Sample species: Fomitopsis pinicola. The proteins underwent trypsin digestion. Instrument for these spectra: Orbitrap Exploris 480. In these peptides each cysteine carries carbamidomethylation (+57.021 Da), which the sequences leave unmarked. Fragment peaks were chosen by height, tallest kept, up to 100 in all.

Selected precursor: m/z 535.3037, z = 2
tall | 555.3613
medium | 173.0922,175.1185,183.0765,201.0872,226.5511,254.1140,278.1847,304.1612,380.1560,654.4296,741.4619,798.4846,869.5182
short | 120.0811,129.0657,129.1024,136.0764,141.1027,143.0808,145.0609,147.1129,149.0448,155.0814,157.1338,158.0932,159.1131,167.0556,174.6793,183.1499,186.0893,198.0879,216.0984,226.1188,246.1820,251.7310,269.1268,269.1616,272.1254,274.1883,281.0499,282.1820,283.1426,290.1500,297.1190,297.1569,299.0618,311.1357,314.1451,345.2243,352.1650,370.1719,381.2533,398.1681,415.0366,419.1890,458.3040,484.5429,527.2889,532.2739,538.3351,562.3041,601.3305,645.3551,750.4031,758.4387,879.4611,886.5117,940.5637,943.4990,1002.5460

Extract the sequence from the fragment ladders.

The precursor's neutral mass is 1068.593 Da, given m/z 535.3037 and charge 2+.

Start at 19.018 (water plus a proton) and follow the y series from the C-terminus:
y1 175.1185: +156.1007 = R
y2 274.1883: +99.0698 = V
y3 345.2243: +71.0360 = A
y4 458.3040: +113.0797 = L/I
y5 555.3613: +97.0573 = P
y6 654.4296: +99.0683 = V
y7 741.4619: +87.0323 = S
y8 798.4846: +57.0227 = G
y9 869.5182: +71.0336 = A
y10 940.5637: +71.0455 = A
Mass difference, last y ion to MH+: 129.04 = E

Stepping through the b ions from the N-terminus, beginning from a proton (1.007):
b2 201.0872: +200.0799 = a mass that would fit A + E
b3 272.1254: +71.0382 = A

Peptide: EAAGSVPLAVR | calculated mass: 1068.593 Da. Note that the steps do not separate L from I.

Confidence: 99%
Explained peaks: 175.12 y1, 274.19 y2, 345.22 y3, 458.30 y4, 555.36 y5, 278.18 y5^2, 654.43 y6, 741.46 y7, 798.48 y8, 869.52 y9, 940.56 y10, 201.09 b2, 272.13 b3, 158.09 y1-NH3, 538.34 y5-NH3, 183.08 b2-H2O, 254.11 b3-H2O, 311.14 b4-H2O, 398.17 b5-H2O, 173.09 a2, 129.07 int. AG, 143.08 int. AA, 145.06 int. GS, 198.09 int. AGS-H2O, 216.10 int. AGS, 282.18 int. PLA
Another precursor seems to contribute: QGQLIIDER [z=2] - 186.09 b2, 304.16 y2, 314.15 b3, 419.19 y3, 532.27 y4, 645.36 y5, 758.44 y6